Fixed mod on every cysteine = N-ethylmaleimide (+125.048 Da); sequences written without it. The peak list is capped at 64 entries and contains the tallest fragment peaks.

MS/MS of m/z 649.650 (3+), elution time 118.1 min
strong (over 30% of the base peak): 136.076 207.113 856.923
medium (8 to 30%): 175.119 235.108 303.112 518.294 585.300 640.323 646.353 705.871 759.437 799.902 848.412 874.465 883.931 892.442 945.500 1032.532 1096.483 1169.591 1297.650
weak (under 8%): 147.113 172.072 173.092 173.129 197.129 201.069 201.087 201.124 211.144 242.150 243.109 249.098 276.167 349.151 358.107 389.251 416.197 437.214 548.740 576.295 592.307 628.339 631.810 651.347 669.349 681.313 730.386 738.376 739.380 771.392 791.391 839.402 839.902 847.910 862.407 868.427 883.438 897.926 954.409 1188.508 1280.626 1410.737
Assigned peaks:
175.119: y1 +R
276.167: y2 +T
389.251: y3 +L
518.294: y4 +E
646.353: y5 +Q
759.437: y6 +I
874.465: y7 +D
945.500: y8 +A
1032.532: y9 +S
1169.591: y10 +H
585.300: y10++
1297.650: y11 +Q
1410.737: y12 +I
705.871: y12++
771.392: y13++ +M
799.902: y14++ +G
856.923: y15++ +N
892.442: y16++ +A
235.108: b2 +YA
349.151: b3 +N
1188.508: b11
628.339: y5-H2O
576.295: y10-H2O++
1280.626: y11-NH3
640.323: y11-H2O++
791.391: y14-NH3++
847.910: y15-H2O++
848.412: y15-NH3++
883.438: y16-H2O++
883.931: y16-NH3++
207.113: a2
172.072: NG internal
242.150: IQ internal
243.109: ANG internal
303.112: NGM internal
416.197: NGMI internal
136.076: immonium Y
Candidates:
1) YANGMIQHSADIQELTR - 0.99
PTMs: none | Formula: C82H131N25O28S | Calculated monoisotopic mass: 1945.9316 Da | Bond coverage: 16 of 16 | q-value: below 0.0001 | From protein: Nucleoprotein TPR (Mgtor, A1Z8P9) | Protein positions: 1074-1090 | Order taken from the database: none

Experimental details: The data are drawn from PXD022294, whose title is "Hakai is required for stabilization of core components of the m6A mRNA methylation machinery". Source species: Drosophila melanogaster. Sample conditions: strain: S2R+; material: cells; genotype: control knockdown (lacZ dsRNA). The protein sample was treated with trypsin for digestion. How were the spectra acquired? On Q Exactive Plus, using HCD.